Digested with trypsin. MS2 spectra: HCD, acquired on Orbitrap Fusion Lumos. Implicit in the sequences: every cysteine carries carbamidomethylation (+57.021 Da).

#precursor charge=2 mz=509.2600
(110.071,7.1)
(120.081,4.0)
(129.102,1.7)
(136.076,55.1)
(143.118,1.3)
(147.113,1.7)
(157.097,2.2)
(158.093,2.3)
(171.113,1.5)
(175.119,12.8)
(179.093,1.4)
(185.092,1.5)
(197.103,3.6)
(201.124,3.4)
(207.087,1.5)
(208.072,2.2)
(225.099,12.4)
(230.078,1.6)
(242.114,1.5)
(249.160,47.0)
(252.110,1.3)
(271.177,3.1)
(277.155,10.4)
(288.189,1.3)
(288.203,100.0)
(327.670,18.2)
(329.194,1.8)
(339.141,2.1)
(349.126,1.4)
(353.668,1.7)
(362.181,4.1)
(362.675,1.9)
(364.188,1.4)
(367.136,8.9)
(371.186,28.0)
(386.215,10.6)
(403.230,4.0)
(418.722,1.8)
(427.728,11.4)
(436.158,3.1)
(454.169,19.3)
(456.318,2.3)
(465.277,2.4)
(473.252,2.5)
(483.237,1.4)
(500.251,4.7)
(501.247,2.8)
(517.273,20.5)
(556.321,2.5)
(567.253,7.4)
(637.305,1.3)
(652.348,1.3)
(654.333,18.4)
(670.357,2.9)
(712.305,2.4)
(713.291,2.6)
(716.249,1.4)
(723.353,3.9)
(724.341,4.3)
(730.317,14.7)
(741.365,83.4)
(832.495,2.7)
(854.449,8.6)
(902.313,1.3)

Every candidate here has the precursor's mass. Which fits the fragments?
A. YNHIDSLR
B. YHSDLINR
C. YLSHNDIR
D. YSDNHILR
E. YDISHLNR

Answer: C, YLSHNDIR.

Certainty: 99%
Explained peaks:
288.203  y2
741.365  y6
136.076  Y immonium
249.160  a2
371.186  y6++
517.273  y4
454.169  int SHND
654.333  y5
327.670  y5++
730.317  b6
175.119  y1
225.099  int SH
427.728  y7++
277.155  b2
367.136  int HND
854.449  y7
110.071  H immonium
500.251  precursor-H2O++
724.341  y6-NH3
362.181  y6-H2O++
403.230  y3
723.353  y6-H2O
197.103  int SH-CO
201.124  int LS
271.177  y2-NH3
501.247  b4
713.291  b6-NH3
473.252  a4
712.305  b6-H2O
158.093  y1-NH3
339.141  int SHN
362.675  y6-NH3++
418.722  y7-H2O++
230.078  int ND
207.087  int SH-H2O
364.188  b3
483.237  b4-H2O
252.110  int HN
637.305  y5-NH3